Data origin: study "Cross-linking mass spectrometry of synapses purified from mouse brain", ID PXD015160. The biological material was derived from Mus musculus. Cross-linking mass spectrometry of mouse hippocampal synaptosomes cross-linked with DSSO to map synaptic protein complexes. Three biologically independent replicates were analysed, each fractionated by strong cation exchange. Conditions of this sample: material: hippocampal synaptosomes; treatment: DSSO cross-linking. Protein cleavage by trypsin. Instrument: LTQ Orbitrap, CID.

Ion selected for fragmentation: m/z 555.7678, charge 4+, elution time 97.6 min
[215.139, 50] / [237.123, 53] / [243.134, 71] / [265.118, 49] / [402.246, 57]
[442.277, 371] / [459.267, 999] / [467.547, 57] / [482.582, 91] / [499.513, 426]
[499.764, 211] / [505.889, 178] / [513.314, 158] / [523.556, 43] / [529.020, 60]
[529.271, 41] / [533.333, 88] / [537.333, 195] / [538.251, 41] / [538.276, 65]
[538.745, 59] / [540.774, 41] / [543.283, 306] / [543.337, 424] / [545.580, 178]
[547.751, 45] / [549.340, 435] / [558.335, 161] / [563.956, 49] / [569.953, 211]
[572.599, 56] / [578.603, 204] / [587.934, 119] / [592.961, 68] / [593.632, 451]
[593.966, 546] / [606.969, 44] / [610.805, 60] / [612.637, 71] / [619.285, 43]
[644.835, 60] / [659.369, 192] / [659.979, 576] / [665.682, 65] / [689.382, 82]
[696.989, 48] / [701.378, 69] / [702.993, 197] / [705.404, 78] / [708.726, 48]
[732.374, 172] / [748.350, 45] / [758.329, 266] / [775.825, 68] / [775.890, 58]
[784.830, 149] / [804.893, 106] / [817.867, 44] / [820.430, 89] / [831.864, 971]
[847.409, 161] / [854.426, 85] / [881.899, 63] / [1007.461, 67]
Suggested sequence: IEC(cam)ESPN(deam)RHLYDFVGNIR
ID confidence: 80%
Measured neutral mass: 2219.042 Da
Peak labels: 459.267 is y4, 831.864 is b13^2, 659.979 is y16^3, 758.329 is b12^2, 702.993 is y17^3, 505.889 is b12^3, 558.335 is y5, 587.934 is b14^3, 820.430 is y7, 705.404 is y6, 243.134 is b2, 402.246 is y3, 467.547 is b11^3, 215.139 is a2, 619.285 is b10^2